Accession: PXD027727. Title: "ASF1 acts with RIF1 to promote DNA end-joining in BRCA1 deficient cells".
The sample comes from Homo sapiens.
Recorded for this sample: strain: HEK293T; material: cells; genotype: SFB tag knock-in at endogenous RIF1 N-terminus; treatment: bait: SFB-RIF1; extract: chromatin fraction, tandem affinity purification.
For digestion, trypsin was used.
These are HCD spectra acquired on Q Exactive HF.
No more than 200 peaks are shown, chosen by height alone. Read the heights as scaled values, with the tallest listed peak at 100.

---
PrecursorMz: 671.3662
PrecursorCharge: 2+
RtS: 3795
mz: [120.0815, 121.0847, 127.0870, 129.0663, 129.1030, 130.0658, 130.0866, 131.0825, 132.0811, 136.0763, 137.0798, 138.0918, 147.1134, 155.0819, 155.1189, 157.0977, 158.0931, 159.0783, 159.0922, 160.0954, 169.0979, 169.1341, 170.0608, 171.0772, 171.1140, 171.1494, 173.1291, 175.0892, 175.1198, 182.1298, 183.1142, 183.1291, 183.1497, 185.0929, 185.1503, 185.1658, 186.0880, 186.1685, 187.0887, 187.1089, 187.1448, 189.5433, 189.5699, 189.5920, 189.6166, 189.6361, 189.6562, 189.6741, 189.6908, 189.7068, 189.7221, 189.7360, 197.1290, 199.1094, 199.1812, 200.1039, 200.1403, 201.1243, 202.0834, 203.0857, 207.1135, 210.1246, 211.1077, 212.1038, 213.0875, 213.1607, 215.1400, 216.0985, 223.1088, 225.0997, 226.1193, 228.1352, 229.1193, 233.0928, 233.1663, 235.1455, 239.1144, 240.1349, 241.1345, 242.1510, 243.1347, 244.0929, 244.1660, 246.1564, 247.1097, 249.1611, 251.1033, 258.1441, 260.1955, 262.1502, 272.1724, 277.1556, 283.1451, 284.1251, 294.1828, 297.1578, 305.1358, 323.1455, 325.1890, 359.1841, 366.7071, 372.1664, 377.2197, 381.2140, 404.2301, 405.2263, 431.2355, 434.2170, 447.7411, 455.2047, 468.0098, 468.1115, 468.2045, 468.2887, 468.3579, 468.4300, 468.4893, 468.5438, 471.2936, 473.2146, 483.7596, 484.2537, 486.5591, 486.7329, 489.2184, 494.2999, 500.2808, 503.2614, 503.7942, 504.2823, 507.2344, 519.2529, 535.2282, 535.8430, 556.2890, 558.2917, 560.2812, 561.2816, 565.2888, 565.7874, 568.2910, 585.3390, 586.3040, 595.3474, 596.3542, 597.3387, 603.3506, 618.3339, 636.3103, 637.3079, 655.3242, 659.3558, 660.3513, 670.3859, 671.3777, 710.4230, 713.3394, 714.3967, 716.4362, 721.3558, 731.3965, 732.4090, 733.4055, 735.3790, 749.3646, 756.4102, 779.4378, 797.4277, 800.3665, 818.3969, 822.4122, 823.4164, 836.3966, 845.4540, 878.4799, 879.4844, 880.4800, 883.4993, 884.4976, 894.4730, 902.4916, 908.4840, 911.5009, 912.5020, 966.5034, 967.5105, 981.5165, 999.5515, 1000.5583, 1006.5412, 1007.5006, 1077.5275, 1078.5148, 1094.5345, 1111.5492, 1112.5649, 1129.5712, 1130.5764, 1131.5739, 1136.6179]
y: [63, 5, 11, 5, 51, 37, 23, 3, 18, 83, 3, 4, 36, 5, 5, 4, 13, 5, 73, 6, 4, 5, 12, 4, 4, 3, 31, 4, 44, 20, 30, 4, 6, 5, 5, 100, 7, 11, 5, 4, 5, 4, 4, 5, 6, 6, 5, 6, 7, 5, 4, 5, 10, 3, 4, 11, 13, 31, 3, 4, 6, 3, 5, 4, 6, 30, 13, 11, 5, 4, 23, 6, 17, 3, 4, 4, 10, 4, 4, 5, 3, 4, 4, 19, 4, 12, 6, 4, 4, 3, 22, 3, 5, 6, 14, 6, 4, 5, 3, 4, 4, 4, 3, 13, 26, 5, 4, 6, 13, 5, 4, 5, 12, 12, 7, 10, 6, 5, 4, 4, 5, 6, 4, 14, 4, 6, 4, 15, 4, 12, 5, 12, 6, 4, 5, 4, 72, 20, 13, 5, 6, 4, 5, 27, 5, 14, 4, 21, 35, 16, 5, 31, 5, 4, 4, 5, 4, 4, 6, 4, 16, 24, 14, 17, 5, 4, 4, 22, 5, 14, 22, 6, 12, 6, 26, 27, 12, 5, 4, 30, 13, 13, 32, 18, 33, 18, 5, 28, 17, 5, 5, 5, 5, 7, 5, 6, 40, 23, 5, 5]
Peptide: VIYSFHTLSFK [very high, 99%]
Modified residues: none
Precursor mass error: +3.7 ppm
Cleavages seen: 9 of 10
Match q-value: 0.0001
Protein match: Telomere-associated protein RIF1 (RIF1, Q5UIP0)
Residues: 810-820
Organism: Homo sapiens
Residues whose order the peaks leave open: V1-I2
Peak identities: 120.0815 [immonium F], 121.0847 [immonium F M+1], 129.1030 [y1-H2O], 130.0866 [y1-NH3], 136.0763 [immonium Y], 137.0798 [immonium Y M+1], 147.1134 [y1], 185.1658 [a2], 186.1685 [a2 M+1], 213.1607 [b2], 277.1556 [y2-NH3], 294.1828 [y2], 366.7071 [y6²⁺], 372.1664 [int. SFH], 381.2140 [y3], 431.2355 [y7-H2O²⁺], 473.2146 [int. SFHT], 483.7596 [y8²⁺], 494.2999 [y4], 535.2282 [int. YSFH], 556.2890 [y9-H2O²⁺], 565.2888 [y9²⁺], 565.7874 [y9²⁺ M+1], 595.3474 [y5], 596.3542 [y5 M+1], 714.3967 [y6-H2O], 732.4090 [y6], 879.4844 [y7], 880.4800 [y7 M+1], 966.5034 [y8], 967.5105 [y8 M+1], 1129.5712 [y9], 1130.5764 [y9 M+1], 1131.5739 [y9 M+2]